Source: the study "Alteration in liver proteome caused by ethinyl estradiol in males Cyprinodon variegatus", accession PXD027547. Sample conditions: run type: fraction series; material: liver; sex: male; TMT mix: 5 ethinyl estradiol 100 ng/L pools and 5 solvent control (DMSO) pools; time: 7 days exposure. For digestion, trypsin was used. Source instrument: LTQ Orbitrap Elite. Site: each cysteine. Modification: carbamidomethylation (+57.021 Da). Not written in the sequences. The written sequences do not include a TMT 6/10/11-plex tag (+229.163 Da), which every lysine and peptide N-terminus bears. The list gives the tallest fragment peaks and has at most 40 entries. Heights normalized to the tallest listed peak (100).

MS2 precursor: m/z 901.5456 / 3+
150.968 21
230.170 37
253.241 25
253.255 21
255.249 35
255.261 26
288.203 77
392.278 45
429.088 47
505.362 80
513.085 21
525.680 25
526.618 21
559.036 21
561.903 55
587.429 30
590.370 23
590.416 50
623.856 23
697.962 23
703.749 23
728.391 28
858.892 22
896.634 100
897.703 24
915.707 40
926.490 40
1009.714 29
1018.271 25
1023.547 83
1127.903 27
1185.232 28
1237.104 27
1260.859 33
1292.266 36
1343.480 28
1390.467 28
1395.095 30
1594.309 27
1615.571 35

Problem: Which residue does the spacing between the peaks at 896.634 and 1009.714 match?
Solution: That is a gap of 113.080, so it matches leucine or isoleucine (L/I) (residue mass 113.084).

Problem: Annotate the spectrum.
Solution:
y(2)+ +IR 288.203
y(6)+ 728.391
y(8)+ +PT 926.490
y(9)+ +P 1023.547
b(1)+ +K 587.429
b(3)++ +PV 392.278
b(4)+ +I 896.634
b(5)+ +L 1009.714
b(5)++ 505.362
b(6)++ +L 561.903
b(7)++ +G 590.416
b(9)++ +SQ 697.962
whole tag 230.170

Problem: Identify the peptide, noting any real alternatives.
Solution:
  KPVILLGSQATLPPTPVEDIR - 0.99

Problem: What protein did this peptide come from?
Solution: 2-hydroxyacyl-CoA lyase 2 (A0A3Q2DE02), residues 278 to 298.

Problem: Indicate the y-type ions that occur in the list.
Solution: y2, y6, y8 and y9.